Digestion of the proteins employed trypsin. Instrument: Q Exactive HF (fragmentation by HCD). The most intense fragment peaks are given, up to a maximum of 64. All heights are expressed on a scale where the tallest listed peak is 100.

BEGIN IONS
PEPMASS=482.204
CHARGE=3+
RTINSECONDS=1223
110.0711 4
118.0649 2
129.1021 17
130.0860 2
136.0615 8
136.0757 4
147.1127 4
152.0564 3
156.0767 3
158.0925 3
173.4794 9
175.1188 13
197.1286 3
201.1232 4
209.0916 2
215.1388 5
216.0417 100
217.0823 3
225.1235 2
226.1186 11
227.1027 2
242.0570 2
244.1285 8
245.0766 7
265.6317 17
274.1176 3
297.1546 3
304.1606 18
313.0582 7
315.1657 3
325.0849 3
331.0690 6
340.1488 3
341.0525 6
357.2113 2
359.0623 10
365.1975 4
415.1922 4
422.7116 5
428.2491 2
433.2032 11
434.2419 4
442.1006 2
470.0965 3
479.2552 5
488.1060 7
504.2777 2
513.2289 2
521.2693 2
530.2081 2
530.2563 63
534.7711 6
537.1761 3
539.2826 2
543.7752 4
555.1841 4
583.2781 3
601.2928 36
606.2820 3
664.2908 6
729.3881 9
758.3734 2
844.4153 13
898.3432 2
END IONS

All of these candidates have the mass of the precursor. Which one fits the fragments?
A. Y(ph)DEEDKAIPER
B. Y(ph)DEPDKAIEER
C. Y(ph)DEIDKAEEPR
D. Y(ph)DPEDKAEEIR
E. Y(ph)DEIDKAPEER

Y(ph)DEIDKAPEER, option E. Matched b and y ions stand at 7 for A, 8 for B, 12 for C, 4 for D and 14 for E.

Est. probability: 99%
Annotation:
ion	m/z
a1	216.0417
y4	530.2563
y5	601.2928
y2	304.1606
y4^2	265.6317
y7	844.4153
y1	175.1188
y3	433.2032
b2	359.0623
y6	729.3881
int DK	244.1285
int DE	245.0766
b3	488.1060
y9-H2O^2	534.7711
a2	331.0690
b2-H2O	341.0525
y7^2	422.7116
y8^2	479.2552
y6^2	365.1975
imm. Y	136.0757
y3-H2O	415.1922
y9^2	543.7752
b3-H2O	470.0965
int DKA	315.1657
y5-H2O	583.2781
y1-NH3	158.0925
int DE-CO	217.0823
int IDK	357.2113
int PE	227.1027
int IDKA	428.2491
y4-NH3	513.2289
int PE-H2O	209.0916